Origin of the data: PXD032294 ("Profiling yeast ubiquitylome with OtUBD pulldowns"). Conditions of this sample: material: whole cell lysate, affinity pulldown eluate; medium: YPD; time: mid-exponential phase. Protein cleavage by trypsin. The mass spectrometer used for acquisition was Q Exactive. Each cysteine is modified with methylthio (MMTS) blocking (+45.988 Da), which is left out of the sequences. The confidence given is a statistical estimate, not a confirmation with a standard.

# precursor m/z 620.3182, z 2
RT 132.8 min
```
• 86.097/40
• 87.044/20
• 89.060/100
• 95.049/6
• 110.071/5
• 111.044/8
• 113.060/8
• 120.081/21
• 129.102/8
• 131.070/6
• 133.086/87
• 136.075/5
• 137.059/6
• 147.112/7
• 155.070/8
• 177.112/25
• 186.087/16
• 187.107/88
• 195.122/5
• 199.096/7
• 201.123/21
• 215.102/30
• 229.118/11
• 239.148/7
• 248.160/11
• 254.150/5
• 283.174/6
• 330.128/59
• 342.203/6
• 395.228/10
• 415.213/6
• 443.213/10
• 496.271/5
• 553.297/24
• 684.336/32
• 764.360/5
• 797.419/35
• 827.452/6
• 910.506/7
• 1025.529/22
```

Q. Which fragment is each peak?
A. {"147.112": "y1", "248.160": "y2", "395.228": "y3", "496.271": "y4", "553.297": "y5", "684.336": "y6", "797.419": "y7", "910.506": "y8", "1025.529": "y9", "215.102": "b2", "330.128": "b3", "443.213": "b4", "129.102": "y1-18", "187.107": "a2", "201.123": "internal DI-28", "229.118": "internal DI", "342.203": "internal DIL", "86.097": "imm L/I", "120.081": "imm F"}

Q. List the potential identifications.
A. DVDILMGTFTK
Estimated confidence: confident, 99%